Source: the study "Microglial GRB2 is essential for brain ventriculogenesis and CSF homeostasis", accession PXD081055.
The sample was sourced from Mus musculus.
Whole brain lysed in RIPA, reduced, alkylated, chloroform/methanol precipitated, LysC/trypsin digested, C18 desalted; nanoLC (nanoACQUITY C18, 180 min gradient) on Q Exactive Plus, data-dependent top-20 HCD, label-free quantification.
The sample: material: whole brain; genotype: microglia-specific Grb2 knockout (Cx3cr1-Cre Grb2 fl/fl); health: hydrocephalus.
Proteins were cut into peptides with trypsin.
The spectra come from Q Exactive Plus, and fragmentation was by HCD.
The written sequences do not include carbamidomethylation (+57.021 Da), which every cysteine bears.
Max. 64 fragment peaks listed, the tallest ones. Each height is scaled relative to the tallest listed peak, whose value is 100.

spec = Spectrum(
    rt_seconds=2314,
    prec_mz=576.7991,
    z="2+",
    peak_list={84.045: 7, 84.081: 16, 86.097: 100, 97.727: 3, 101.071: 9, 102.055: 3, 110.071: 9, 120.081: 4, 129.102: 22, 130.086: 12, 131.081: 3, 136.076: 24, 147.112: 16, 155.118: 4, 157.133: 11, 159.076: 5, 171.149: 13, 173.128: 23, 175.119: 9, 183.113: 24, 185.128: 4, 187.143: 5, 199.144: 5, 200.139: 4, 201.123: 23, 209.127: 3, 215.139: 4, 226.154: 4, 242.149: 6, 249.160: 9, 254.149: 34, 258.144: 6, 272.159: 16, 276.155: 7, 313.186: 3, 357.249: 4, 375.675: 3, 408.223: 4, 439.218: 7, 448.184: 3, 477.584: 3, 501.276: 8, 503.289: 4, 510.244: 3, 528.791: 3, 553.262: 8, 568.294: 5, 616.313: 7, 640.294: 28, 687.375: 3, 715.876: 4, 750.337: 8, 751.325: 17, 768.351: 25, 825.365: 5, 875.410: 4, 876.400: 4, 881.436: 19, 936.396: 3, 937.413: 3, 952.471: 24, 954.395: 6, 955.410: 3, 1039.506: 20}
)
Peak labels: [(84.045, "immonium E-18"), (84.081, "immonium K-17"), (86.097, "immonium L/I"), (101.071, "immonium Q"), (102.055, "immonium E"), (129.102, "y1-18"), (130.086, "y1-17"), (131.081, "internal SA-28"), (136.076, "immonium Y"), (147.112, "y1"), (157.133, "internal AL-28"), (159.076, "internal SA"), (173.128, "a2"), (183.113, "b2-18"), (185.128, "internal AL"), (201.123, "b2"), (242.149, "internal LQ"), (254.149, "b3-18"), (258.144, "y2-18"), (272.159, "b3"), (276.155, "y2"), (313.186, "internal ALQ"), (375.675, "y6-18^2+"), (439.218, "y3"), (553.262, "y4"), (640.294, "y5"), (750.337, "y6-18"), (751.325, "y6-17"), (768.351, "y6"), (881.436, "y7"), (952.471, "y8"), (1039.506, "y9")]
Top hit: LSALQSNYEK
Confidence in the match: near certain, 99%
PTMs: none
Cleavages seen: 9 of 9
Measured neutral mass: 1151.584 Da
Residues the ladder does not order: none